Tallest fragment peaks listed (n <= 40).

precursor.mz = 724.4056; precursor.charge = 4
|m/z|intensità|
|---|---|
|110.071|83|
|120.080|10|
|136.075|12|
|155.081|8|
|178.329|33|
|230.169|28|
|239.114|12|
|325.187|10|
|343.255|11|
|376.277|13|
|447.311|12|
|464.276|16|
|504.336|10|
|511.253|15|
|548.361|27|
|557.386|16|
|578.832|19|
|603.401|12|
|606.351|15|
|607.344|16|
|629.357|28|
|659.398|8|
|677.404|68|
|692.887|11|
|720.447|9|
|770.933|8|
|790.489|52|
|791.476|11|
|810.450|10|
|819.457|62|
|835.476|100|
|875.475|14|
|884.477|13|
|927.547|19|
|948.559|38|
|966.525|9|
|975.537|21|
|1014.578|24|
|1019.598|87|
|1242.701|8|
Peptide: [TMT6plex]-LTLYDIAHTPGVAADLSHIETK[TMT6plex]A
Confidence: very strong
Matched intensity: 87%; Cleavages seen: 18 of 22; Species: Homo sapiens; Neutral mass: 2893.593 Da; Residues the ladder does not order: T2-L3, G11-V12, K22-A23
Peak assignments:
mz,ion
110.071,immonium H
136.075,immonium Y
155.081,int. PG
230.169,whole tag
239.114,int. HT
325.187,int. PGVA
343.255,b1
447.311,y2
464.276,y6++
511.253,int. PGVAAD
548.361,y3
557.386,b3
578.832,b8++
629.357,b9++
659.398,y4-H2O
677.404,y4
692.887,y11++
720.447,b4
770.933,y13++
790.489,y5
810.450,y14-H2O++
819.457,y14++
835.476,b5
875.475,b15-H2O++
884.477,b15++
927.547,y6
948.559,b6
975.537,b17-H2O++
1014.578,y7
1019.598,b7
1242.701,y9

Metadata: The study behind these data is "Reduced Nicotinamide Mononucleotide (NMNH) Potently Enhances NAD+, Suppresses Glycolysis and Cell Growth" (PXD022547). The biological material was derived from Homo sapiens. Conditions of this sample: material: cultured cells. Proteolytic enzyme: trypsin. Run on Orbitrap Fusion Lumos, fragmented with HCD.